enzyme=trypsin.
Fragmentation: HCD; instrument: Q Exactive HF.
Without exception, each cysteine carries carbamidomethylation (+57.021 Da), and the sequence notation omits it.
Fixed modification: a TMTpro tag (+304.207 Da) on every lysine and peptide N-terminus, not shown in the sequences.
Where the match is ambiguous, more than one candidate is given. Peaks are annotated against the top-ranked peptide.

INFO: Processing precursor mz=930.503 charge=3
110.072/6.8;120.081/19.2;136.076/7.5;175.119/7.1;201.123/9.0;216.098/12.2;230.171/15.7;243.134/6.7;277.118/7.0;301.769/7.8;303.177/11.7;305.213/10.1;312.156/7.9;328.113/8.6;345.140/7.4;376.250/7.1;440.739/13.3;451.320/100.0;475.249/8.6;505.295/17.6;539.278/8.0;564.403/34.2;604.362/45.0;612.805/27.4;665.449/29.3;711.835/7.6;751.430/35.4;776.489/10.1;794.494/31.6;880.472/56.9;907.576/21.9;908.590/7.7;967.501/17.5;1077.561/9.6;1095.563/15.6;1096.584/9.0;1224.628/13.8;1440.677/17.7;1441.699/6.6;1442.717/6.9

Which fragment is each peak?
y1 at 451.320; b5 at 880.472; b3 at 604.362; b4 at 751.430; y2 at 564.403; y4 at 794.494; y3 at 665.449; y5 at 907.576; imm. F at 120.081; b10 at 1440.677; b2 at 505.295; b6 at 967.501; b7 at 1095.563; int(SQ) at 216.098; tag ion at 305.213; y4-H2O at 776.489; b7-H2O at 1077.561; int(SL) at 201.123; int(ESQ) at 345.140; b1 at 376.250; int(FE) at 277.118; int(IE) at 243.134

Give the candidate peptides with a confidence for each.
AEVFESQETDIESLLETLK (99%)

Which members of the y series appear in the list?
y1, y2, y3, y4 and y5.

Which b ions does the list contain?
b1, b2, b3, b4, b5, b6, b7 and b10.

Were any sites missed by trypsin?
No.

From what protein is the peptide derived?
PfkB-like carbohydrate kinase family protein (At4g28706, F4JM15), residues 280 to 298 (shared; other genes: 2).